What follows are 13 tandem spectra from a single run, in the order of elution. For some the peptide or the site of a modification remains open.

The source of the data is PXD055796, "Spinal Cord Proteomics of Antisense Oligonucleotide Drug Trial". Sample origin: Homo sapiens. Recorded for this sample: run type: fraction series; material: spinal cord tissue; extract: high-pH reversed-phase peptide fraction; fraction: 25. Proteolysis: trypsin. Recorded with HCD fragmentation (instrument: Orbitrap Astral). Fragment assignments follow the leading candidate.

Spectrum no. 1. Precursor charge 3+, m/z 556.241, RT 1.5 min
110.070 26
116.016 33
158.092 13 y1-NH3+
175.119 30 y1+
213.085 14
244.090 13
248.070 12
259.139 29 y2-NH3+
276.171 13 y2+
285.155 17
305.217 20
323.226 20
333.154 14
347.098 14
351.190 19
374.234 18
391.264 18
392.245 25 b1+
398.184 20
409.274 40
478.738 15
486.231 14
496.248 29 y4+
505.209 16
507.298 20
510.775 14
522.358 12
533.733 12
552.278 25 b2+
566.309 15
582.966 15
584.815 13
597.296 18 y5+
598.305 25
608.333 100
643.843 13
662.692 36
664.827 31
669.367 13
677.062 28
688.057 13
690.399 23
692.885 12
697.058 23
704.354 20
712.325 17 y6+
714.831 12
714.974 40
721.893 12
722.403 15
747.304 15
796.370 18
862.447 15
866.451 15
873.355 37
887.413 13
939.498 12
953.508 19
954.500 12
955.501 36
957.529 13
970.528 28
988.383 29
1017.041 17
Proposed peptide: (+304.21)-SC(+57.02)QDC(+57.02)DTGYTR 0.90

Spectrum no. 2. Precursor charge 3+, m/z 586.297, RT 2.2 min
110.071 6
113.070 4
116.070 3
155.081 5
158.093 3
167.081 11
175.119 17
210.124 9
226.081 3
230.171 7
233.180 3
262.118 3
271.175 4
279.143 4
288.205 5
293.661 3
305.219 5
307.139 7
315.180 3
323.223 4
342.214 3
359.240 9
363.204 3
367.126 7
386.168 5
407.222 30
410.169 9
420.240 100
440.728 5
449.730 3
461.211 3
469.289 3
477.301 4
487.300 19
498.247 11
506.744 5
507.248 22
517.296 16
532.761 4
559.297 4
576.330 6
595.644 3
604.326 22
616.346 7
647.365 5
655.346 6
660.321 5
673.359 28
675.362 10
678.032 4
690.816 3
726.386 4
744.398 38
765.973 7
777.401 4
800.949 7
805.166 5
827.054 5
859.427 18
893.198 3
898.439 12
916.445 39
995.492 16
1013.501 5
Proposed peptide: none found

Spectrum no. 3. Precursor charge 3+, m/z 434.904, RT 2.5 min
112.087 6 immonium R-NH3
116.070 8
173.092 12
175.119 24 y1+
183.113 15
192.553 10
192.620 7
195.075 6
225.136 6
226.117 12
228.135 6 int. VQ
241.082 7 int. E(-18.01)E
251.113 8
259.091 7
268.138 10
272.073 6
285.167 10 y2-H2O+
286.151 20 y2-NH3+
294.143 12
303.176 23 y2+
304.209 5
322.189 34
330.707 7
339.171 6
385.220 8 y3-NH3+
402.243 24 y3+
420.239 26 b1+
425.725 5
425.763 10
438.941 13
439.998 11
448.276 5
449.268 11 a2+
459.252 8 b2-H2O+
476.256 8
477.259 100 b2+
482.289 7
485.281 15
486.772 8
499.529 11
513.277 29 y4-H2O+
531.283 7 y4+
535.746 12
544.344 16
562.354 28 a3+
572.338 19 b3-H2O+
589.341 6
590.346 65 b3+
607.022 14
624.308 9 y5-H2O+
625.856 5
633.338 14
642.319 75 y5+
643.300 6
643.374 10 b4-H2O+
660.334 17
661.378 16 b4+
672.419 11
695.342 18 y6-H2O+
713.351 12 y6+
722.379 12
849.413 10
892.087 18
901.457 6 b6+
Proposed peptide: (+304.21)-DGLAE(-18.01)EVQR 0.60; alternatively (+304.21)-DGLAEE(-18.01)VQR 0.30

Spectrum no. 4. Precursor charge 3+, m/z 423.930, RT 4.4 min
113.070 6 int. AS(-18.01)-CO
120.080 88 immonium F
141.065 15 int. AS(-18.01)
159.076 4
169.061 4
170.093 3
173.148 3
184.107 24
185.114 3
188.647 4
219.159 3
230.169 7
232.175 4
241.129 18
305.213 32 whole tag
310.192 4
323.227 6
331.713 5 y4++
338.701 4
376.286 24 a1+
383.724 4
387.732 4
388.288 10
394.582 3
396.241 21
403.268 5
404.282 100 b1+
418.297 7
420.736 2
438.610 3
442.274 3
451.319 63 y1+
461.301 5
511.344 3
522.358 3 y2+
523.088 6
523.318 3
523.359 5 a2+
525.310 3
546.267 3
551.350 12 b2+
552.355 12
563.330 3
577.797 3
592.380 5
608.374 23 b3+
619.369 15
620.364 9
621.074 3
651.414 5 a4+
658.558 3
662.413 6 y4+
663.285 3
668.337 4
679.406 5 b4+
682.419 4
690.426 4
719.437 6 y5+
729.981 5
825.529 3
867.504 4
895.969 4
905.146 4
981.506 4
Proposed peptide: (+304.21)-VFGAS(-18.01)AK(+304.21) 0.90

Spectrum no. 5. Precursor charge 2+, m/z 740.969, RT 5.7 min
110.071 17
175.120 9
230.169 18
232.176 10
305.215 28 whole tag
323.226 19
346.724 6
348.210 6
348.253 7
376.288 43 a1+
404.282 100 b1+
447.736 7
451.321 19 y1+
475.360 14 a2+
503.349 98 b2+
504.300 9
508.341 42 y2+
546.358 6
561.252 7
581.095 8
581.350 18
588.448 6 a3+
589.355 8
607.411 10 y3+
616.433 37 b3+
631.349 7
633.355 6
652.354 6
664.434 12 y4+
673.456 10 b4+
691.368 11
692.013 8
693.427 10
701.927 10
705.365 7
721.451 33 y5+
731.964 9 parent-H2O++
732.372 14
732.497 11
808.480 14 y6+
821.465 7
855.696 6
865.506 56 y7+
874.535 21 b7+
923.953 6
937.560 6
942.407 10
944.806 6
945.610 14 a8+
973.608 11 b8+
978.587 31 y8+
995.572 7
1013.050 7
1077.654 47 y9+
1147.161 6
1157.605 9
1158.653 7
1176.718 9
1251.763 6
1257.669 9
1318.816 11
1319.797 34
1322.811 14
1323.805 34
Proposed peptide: (+304.21)-VVLGSGGVGK(+304.21) 0.99

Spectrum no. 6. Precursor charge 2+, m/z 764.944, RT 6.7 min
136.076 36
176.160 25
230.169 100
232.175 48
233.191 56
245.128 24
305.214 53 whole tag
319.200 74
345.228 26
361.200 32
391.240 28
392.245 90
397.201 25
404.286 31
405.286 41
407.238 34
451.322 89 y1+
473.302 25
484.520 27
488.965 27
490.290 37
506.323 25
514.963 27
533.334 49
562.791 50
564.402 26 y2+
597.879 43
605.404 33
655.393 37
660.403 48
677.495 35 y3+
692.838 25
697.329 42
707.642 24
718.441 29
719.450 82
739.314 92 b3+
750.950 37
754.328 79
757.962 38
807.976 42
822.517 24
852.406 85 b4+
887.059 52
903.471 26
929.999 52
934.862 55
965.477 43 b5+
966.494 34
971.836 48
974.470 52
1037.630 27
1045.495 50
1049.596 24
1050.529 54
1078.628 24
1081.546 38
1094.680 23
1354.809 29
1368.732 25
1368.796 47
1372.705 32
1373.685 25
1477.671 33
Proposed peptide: (+304.21)-C(+57.02)NC(+57.02)LLLK(+304.21) 0.35

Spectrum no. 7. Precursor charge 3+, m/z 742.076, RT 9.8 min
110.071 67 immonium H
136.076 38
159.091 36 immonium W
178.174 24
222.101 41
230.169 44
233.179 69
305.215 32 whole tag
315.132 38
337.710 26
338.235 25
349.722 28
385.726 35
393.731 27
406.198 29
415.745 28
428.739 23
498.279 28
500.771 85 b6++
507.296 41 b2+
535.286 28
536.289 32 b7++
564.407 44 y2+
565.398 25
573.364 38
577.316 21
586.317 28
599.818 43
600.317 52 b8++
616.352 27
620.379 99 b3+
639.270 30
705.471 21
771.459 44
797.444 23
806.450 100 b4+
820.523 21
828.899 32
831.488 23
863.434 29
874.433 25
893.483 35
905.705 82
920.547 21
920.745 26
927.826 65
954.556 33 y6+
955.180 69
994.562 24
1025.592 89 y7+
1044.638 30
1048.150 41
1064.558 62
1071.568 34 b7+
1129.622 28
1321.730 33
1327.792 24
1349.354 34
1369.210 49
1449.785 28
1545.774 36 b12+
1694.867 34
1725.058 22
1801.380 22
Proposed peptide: (+304.21)-AMLWHGAQAGAFDLK(+304.21) 0.99

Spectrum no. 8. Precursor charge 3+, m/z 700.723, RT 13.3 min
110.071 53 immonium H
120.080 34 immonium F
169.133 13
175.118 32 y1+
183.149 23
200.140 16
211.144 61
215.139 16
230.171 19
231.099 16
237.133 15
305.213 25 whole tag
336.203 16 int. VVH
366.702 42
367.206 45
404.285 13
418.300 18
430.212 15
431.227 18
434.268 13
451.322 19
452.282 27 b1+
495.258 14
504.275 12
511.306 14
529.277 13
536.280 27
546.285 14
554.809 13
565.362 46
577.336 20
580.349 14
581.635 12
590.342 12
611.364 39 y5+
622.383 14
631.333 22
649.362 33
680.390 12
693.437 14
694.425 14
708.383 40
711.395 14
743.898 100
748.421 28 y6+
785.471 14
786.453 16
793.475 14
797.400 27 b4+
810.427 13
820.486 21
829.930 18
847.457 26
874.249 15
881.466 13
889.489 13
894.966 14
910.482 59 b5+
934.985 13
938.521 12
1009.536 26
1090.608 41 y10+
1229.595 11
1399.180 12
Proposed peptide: (+304.21)-FTEDLVGSVVHVLSHR as its M+1 isotope 0.90

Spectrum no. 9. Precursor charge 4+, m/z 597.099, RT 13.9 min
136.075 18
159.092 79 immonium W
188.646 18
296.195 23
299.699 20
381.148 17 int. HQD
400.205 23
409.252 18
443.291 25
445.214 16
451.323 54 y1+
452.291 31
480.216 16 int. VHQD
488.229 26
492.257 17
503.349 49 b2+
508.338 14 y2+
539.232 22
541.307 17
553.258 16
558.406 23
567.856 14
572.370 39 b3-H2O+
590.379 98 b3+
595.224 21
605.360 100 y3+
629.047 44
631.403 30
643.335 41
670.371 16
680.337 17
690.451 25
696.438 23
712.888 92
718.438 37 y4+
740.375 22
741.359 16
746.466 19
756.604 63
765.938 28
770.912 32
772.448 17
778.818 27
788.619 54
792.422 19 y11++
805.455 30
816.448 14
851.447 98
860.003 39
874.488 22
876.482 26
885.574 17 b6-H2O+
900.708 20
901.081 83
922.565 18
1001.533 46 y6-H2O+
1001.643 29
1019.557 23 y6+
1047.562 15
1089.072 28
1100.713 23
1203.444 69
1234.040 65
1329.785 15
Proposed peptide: (+304.21)-VVSVLTVVHQDWLN(-17.03)GK(+304.21) 0.75

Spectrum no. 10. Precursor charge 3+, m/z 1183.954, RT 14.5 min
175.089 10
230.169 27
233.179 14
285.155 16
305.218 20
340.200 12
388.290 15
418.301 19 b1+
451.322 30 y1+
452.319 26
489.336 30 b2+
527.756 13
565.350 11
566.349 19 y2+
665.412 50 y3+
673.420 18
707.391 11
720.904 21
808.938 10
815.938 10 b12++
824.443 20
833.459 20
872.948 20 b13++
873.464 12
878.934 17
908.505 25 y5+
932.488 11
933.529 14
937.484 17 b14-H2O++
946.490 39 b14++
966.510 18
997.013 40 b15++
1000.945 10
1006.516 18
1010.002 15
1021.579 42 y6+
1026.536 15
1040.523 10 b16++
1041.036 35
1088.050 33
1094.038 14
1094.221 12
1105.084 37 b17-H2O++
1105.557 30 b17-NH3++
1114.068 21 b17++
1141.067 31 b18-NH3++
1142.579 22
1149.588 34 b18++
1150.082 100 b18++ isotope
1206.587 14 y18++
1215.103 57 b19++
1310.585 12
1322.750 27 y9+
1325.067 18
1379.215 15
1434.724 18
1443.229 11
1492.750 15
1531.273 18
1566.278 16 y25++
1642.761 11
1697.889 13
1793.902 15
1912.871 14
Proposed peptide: (+304.21)-IAPRPPNSAQMYNFTSFAMVLNEVDK(+304.21) as its M+1 isotope 0.99

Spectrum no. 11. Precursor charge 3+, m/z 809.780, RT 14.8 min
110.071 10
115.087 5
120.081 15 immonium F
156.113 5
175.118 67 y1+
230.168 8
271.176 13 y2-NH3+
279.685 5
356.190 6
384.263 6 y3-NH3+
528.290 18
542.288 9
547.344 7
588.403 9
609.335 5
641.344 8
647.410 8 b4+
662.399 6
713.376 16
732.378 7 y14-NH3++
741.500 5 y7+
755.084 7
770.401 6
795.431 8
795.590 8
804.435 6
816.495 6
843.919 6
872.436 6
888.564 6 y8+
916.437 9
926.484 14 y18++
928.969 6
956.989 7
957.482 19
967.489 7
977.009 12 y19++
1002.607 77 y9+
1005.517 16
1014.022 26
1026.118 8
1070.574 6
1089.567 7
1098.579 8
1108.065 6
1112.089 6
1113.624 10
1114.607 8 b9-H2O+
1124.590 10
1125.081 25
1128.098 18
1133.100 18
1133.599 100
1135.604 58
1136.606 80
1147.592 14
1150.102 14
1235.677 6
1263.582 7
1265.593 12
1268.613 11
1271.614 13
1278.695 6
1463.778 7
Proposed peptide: (+304.21)-GLTAVSNNAGVDNFGLGLLLR + a sodium ion in place of a proton (+21.982 Da) (site open) 0.40

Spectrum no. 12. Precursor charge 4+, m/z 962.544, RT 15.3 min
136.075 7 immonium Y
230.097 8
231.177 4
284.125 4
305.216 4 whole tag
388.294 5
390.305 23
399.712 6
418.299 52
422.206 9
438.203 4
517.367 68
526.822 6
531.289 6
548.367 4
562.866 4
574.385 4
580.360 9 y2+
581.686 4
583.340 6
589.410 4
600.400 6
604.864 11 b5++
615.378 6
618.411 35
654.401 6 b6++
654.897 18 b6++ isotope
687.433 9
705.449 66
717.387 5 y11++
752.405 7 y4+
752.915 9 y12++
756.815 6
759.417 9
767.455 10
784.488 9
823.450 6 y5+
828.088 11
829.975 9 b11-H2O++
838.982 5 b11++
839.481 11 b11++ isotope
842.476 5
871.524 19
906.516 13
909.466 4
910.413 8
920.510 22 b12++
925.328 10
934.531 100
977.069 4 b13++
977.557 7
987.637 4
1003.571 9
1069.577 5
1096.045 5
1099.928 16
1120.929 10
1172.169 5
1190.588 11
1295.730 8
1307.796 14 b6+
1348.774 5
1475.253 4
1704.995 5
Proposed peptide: (+304.21)-VK(+304.21)WDAVPGASGYLILYAPLTEGLAGDEK(+304.21) as its M+1 isotope 0.90

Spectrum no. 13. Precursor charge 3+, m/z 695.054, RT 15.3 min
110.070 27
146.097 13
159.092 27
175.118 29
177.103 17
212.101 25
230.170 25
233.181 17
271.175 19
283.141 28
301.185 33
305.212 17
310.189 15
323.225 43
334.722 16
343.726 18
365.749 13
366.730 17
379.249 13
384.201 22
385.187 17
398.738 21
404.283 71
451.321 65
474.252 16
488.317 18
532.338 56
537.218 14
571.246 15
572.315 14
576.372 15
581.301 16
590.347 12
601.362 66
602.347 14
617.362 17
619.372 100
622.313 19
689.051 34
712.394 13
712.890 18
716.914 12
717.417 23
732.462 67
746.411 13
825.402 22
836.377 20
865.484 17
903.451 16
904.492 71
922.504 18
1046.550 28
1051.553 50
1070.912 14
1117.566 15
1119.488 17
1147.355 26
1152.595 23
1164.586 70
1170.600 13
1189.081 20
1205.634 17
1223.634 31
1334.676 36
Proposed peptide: no confident match